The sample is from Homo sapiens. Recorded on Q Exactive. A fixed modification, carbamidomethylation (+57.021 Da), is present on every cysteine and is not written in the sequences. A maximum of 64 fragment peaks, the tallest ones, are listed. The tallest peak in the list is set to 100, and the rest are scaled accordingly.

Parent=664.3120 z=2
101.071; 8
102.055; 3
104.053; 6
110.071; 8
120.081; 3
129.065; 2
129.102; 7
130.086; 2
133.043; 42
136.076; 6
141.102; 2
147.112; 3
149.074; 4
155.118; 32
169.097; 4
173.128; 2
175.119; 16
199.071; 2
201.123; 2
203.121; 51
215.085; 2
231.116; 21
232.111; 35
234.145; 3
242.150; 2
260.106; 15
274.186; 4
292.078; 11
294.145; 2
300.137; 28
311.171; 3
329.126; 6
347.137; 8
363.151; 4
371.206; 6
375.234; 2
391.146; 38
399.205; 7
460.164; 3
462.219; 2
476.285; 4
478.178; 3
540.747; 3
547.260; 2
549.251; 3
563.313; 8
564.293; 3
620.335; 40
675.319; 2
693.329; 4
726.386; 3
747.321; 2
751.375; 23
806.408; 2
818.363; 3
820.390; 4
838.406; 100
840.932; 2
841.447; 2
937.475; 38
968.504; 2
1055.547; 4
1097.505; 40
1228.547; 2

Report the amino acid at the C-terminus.
Arginine, symbol R.

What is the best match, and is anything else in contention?
- VMCVSMGSTTVR | 99%

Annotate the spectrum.
- imm(M), 104.05
- imm(C(cam)), 133.04
- TV-CO internal, 173.13
- y1, 175.12
- TV internal, 201.12
- a2, 203.12
- b2, 231.12
- CV-CO internal, 232.11
- CV internal, 260.11
- y2, 274.19
- MC internal, 292.08
- CVS-H2O internal, 329.13
- CVS internal, 347.14
- a3, 363.15
- y3, 375.23
- b3, 391.15
- y4, 476.29
- MCVS internal, 478.18
- y10-NH3 2+, 540.75
- y10 2+, 549.25
- y5, 563.31
- y6, 620.34
- y7, 751.38
- y8-H2O, 820.39
- y8, 838.41
- y9, 937.48
- y10, 1097.51
- y11, 1228.55

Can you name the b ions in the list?
b2 and b3.

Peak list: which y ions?
y1, y2, y3, y4, y5, y6, y7, y8, y9, y10 and y11.

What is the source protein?
Receptor-type tyrosine-protein phosphatase F (PTPRF, P10586), residues 613 to 624.